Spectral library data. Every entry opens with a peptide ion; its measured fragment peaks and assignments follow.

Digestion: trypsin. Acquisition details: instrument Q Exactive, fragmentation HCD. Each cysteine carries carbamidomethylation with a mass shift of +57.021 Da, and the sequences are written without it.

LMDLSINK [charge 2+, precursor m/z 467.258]
183.113;6
185.167;3
186.125;3
197.129;14
201.124;49
204.135;20
207.114;5
207.217;3
208.110;3
209.092;8
217.137;73 a2
219.114;8
219.150;15
219.603;3
221.097;4
226.118;26
226.155;4
228.134;18
229.117;27
233.165;50
238.530;3
240.135;3
243.145;5 y2-H2O
244.129;29 y2-NH3
247.075;25
247.145;7
253.093;6
261.157;100 y2
275.172;25
296.198;8
298.141;36 int DLS-H2O
315.167;4 int SIN
316.150;35 int DLS
318.182;5
327.206;5
333.189;6
336.131;7
360.159;18 b3
372.189;15
374.241;23 y3
383.231;4
389.215;44
398.239;5
411.226;15
429.181;23
447.191;8 int MDLS
448.211;6
460.314;7
461.270;28 y4
485.278;5
502.299;27
520.272;5
521.281;14
574.357;19 y5
581.253;8
601.374;6
608.313;19
630.416;5
672.404;22
680.317;5
689.384;42 y6
706.685;4
820.429;15 y7
846.158;4
Certainty: 99%

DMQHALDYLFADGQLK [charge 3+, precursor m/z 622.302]
185.129;9 int AL
186.087;14 int GQ
187.072;6 int AD
191.118;13 int FA-CO
197.129;11
199.180;7
201.124;12 int LD-CO
209.104;9 int HA
215.139;7
217.136;11
219.080;8 a2
219.114;10 int FA
225.124;7
229.119;10 int LD
233.078;7
233.165;11 int LF-CO
242.150;14 int QL
243.110;9
243.135;8
245.130;12
249.161;9
251.103;7
260.198;28 y2
261.121;7
261.160;7 int LF
272.172;10
288.204;9
298.141;4
301.115;18 int DGQ
329.146;7
334.141;4 int FAD
371.229;9 y3-NH3
372.152;12 int ADGQ
401.289;11
408.188;8
417.247;8
437.217;19 int HALD
445.278;43 y4
459.226;9
468.207;8 int MQHA
484.199;13 a4
512.194;26 b4
512.318;11
519.222;10
530.329;10
537.221;12
547.259;7
548.248;9
555.239;11 a5
560.306;40 y5
583.229;49 b5
601.364;8
613.769;8
615.362;10
631.343;60 y6
672.329;8
696.311;28 b6
698.416;11
752.404;9
778.411;70 y7
811.342;100 b7
946.409;17 a8
974.402;45 b8
1087.484;10 b9
Certainty: 99%

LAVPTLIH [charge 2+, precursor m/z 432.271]
181.098;35
183.149;7
185.129;100 b2
187.144;7
197.129;7
199.108;23
199.181;8
200.103;10
201.124;14
211.145;6
215.116;9
215.137;8
223.156;7
232.140;7
233.165;7
235.120;7
239.176;7
251.151;15 y2-H2O
261.631;7
269.135;6
269.161;36 y2
282.145;9
286.151;5
288.204;7
290.677;37 y5^2
294.182;64 int PTL-H2O
304.158;15
311.666;6
312.193;65 int PTL
319.143;7
324.671;5
346.189;6
346.690;12
362.183;5
369.187;5
379.210;6
381.224;5
382.247;13 y3
389.218;10
397.282;26
411.264;7 int VPTL
413.745;5
414.242;6
422.751;27
423.744;5
425.278;19 int PTLI
425.913;7
436.231;18
440.182;7
461.236;7
483.297;17 y4
484.325;7
493.278;6
496.337;5
504.744;6
516.219;6
533.249;23
550.274;47
560.261;6
562.333;8 y5-H2O
580.347;32 y5
663.359;8
703.354;8
720.379;48
Certainty: 99%

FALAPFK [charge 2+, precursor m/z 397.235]
183.113;4
183.149;6
185.129;10 int AL
185.165;3
187.108;10
191.118;47 a2
200.139;3
201.123;9
205.098;7
211.144;3
215.139;4
217.098;3
217.134;40 int PF-CO
218.152;8
219.113;20 b2
229.119;3
235.119;3
245.129;29 int PF
245.566;4
246.182;7
257.161;3
263.105;6
263.140;8
275.077;3
276.138;6
276.167;6
282.181;3 int LAP
286.151;3
292.104;5
294.182;36 y2
302.105;3
304.163;6
310.115;21
316.167;5 int APF
326.082;3
331.234;5
343.628;7
347.659;4
348.155;3
373.226;5 y3-H2O
376.189;5
377.674;3
378.176;3
388.231;3 p-H2O^2
391.235;100 y3
400.129;3
407.168;7
444.262;4 y4-H2O
446.262;3
450.273;6
462.272;30 y4
474.304;7
475.313;5
492.257;5
520.253;7
521.319;4
551.297;5
557.204;3
575.357;11 y5
587.384;5
593.330;8
644.413;12
645.412;13
646.395;15 y6
Certainty: 99%